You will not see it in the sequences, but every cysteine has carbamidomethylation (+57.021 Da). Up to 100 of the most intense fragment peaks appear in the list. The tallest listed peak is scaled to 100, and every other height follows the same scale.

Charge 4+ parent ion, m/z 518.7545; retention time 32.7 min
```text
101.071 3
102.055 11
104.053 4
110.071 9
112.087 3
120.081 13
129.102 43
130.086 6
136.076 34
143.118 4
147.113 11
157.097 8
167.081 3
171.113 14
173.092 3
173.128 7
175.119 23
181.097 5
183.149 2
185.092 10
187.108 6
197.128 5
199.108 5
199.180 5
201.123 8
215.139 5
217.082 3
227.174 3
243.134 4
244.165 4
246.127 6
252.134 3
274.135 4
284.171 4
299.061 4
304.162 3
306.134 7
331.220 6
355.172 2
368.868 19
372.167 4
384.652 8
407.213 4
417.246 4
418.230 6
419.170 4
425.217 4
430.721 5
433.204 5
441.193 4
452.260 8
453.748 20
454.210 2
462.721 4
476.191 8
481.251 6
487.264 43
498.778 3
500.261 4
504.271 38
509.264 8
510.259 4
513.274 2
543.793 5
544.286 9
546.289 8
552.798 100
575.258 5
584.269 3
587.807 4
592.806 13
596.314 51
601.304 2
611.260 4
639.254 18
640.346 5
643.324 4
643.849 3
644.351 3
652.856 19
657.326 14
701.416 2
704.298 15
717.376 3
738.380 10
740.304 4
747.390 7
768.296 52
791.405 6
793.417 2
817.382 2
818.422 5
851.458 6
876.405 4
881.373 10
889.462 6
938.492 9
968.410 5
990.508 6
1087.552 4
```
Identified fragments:
| m/z | ion |
|---|---|
| 552.80 | y10++ |
| 768.30 | b6 |
| 596.31 | y11++ |
| 504.27 | y9++ |
| 136.08 | Y immonium |
| 175.12 | y1 |
| 453.75 | y8++ |
| 368.87 | y10+++ |
| 652.86 | y12++ |
| 639.25 | b5 |
| 704.30 | b6-CH4SO |
| 171.11 | int PT-CO |
| 120.08 | F immonium |
| 102.06 | E immonium |
| 185.09 | int SP |
| 881.37 | b7 |
| 544.29 | y10-NH3++ |
| 476.19 | b4 |
| 384.65 | b6++ |
| 201.12 | int LS |
| 157.10 | int SP-CO |
| 173.13 | int LS-CO |
| 747.39 | y6-NH3 |
| 990.51 | y9-NH3 |
| 418.23 | y7++ |
| 331.22 | y2 |
| 889.46 | y8-NH3 |
| 199.11 | int PT |
| 215.14 | int EL-CO |
| 543.79 | y10-H2O++ |
| 818.42 | y7-NH3 |
| 968.41 | b8 |
| 575.26 | b5-CH4SO |
| 181.10 | int PT-H2O |
| 740.30 | a6 |
| 419.17 | b3 |
| 243.13 | int EL |
| 587.81 | y11-NH3++ |
| 611.26 | a5 |
| 104.05 | M immonium |
| 441.19 | b7++ |
| 173.09 | int TA |
| 717.38 | y13++ |
| 644.35 | y12-H2O++ 13C |
| 167.08 | int SP-H2O |
| 112.09 | R-NH3 immonium |
| 643.85 | y12-H2O++ |
| 817.38 | b7-CH4SO |
| 355.17 | b3-CH4SO |
Likeliest peptide: M[Oxidation]RN[Deamidated]GYELSPTAAANFTRR
Reliability: 99%
Modified residues: oxidation on M1 and deamidation on N3 | Chemical formula: C87H138N28O29S | Calculated monoisotopic mass: 2070.9905 Da | Protein match: Proteasome subunit beta type-2 (PSMB2, P49721) | Organism: Homo sapiens | Neutral mass: 2070.989 Da

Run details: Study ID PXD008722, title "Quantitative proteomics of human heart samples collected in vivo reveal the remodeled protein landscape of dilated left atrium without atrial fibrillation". The sample was taken from Homo sapiens. Sample conditions: material: right atrium biopsy; clinical group: mitral valve regurgitation; fraction: 11. Enzymatic digestion was performed using trypsin. Acquisition details: instrument Q Exactive, fragmentation HCD.